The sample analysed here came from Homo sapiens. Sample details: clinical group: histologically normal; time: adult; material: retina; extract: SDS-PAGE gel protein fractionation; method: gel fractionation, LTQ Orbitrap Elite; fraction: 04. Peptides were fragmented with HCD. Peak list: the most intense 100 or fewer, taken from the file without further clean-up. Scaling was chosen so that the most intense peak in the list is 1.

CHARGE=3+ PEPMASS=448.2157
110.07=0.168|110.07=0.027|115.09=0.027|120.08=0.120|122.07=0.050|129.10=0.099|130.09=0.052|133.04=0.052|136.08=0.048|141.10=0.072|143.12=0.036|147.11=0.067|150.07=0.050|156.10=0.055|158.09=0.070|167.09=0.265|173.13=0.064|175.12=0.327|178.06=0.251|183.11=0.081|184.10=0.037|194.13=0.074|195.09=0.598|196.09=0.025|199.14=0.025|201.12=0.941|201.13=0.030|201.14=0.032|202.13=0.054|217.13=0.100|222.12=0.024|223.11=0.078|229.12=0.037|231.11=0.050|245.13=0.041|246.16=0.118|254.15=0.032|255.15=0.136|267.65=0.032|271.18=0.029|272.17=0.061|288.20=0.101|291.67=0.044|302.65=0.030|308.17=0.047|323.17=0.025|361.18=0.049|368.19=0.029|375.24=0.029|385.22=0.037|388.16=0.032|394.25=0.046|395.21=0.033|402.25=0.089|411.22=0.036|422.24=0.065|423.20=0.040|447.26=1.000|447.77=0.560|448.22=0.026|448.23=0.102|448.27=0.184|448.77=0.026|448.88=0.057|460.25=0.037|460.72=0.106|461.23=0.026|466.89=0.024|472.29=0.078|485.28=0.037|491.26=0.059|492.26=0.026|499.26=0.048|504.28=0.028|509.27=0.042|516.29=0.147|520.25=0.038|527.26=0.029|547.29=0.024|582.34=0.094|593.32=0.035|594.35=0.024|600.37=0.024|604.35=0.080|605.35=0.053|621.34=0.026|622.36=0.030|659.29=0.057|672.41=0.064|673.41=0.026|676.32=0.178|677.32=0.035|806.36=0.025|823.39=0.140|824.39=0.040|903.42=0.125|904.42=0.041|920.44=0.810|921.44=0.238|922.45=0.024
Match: DLGHPFC(cam)NNLR - almost certain
Modifications: carbamidomethylation on C7
Formula: C57H87N19O17S
Mass error: +0.3 ppm
Bond coverage: 8 of 10
Neutral mass: 1341.625 Da
Order not fixed by the main ion series: D1-L2, G3-H4
Matched peaks:
175.12 y1
288.20 y2
402.25 y3
516.29 y4
676.32 y5
823.39 y6
920.44 y7
460.72 y7++
229.12 b2
423.20 b4
520.25 b5
158.09 y1-NH3
271.18 y2-NH3
385.22 y3-NH3
499.26 y4-NH3
659.29 y5-NH3
806.36 y6-NH3
903.42 y7-NH3
201.12 a2
395.21 a4
448.22 parent+++
167.09 internal GH-CO
195.09 internal GH
217.13 internal PF-CO
245.13 internal PF
308.17 internal LGH
110.07 imm H
120.08 imm F
133.04 imm C(cam)
196.09 internal GH 13C
202.13 a2 13C
461.23 y7++ 13C
677.32 y5 13C
824.39 y6 13C
904.42 y7-NH3 13C
921.44 y7 13C
922.45 y7 13C2